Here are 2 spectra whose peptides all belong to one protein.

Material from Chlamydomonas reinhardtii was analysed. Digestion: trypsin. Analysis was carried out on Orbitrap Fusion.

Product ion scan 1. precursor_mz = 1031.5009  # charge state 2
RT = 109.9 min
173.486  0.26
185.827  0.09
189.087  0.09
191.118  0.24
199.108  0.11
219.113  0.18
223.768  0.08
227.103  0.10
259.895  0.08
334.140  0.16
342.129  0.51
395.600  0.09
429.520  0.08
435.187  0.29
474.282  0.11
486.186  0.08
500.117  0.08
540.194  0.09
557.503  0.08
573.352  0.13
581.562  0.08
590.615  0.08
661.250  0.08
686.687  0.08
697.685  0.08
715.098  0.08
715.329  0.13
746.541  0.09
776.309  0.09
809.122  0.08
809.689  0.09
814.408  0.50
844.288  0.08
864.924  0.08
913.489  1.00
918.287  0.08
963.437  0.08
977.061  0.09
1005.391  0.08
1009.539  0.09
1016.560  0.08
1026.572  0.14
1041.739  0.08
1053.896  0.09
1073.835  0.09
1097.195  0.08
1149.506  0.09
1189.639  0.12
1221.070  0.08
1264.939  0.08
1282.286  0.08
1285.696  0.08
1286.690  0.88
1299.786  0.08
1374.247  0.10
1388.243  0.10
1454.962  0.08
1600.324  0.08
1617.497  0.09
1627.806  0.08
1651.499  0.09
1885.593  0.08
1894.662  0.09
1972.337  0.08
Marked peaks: 474.282 [y3 +LWR], 573.352 [y4 +V], 913.489 [y7 +PNE], 1026.572 [y8 +L], 1189.639 [y9 +Y], 1286.690 [y10 +P], 1627.806 [y13 +PED], 814.408 [y13++], 864.924 [y14++ +T], 219.113 [b2 +AF], 334.140 [b3 +D], 435.187 [b4 +T], 776.309 [b7 +PED], 1149.506 [b10 +PYL], 1009.539 [y8-NH3], 191.118 [a2], 199.108 [internal TP], 227.103 [internal PE], 342.129 [internal PED], 715.329 [internal PEDPYL]
Possible sequences:
* AFDTPEDPYLPNEVLWR (prob. 99%)

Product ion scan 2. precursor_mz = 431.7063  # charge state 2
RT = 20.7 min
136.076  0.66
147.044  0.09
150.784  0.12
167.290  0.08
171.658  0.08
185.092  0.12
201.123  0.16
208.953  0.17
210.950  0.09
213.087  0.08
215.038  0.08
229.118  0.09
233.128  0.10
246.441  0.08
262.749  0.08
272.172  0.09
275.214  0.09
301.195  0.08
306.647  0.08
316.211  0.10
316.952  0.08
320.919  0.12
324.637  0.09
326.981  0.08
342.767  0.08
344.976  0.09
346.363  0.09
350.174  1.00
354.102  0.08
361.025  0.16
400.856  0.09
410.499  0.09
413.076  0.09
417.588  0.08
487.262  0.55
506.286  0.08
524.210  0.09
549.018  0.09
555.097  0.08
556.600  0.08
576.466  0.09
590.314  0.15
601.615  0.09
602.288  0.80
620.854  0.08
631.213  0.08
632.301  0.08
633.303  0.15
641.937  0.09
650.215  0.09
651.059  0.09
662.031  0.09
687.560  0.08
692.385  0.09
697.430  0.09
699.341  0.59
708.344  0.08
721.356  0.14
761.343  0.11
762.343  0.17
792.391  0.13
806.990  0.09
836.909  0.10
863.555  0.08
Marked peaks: 272.172 [y2 +PR], 487.262 [y4 +NT], 602.288 [y5 +D], 699.341 [y6 +P], 350.174 [y6++], 233.128 [a2], 185.092 [internal PD-CO], 213.087 [internal PD], 136.076 [imm(Y)]
Possible sequences:
* YPDNTPR (prob. 98%)

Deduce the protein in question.
Asparagine synthetase [glutamine-hydrolyzing] (CHLRE_01g004300v5, A8JG07).

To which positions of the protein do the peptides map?
AFDTPEDPYLPNEVLWR (439-455), YPDNTPR (492-498).

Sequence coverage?
Covered residues: 24/578 (4%).